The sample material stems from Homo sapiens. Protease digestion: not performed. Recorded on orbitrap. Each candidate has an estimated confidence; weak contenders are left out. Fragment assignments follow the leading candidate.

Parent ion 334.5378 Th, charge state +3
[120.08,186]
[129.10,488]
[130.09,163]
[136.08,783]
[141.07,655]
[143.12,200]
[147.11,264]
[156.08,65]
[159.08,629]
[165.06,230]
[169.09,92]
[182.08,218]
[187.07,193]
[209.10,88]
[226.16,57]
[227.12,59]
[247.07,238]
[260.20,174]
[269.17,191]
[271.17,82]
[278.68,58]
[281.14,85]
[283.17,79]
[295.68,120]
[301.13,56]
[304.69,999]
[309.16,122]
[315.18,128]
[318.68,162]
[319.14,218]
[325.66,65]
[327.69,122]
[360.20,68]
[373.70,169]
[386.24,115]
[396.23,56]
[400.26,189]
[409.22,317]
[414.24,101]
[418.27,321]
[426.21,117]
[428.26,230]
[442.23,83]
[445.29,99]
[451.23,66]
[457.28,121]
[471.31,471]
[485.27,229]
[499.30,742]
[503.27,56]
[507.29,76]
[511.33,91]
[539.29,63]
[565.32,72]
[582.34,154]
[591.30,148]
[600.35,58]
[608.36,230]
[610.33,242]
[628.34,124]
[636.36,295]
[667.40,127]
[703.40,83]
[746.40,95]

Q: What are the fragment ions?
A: 147.11 (y1 +K) | 260.20 (y2 +L) | 418.27 (y4 +GT) | 703.40 (y7 +DAV) | 414.24 (b4) | 485.27 (b5 +A) | 129.10 (y1-H2O) | 130.09 (y1-NH3) | 396.23 (b4-H2O) | 143.12 (a2) | 386.24 (a4) | 457.28 (a5)

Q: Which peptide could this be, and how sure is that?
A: AVKDAVGTLK (high, 99%)

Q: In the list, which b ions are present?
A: b4 and b5.

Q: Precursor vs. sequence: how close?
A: The deviation from the calculated m/z of 334.5378 is -0.1 ppm.

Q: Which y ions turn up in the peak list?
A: y1, y2, y4 and y7.

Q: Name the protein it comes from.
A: Lysine-specific demethylase 3B (KDM3B, Q7LBC6), residues 1743 to 1752.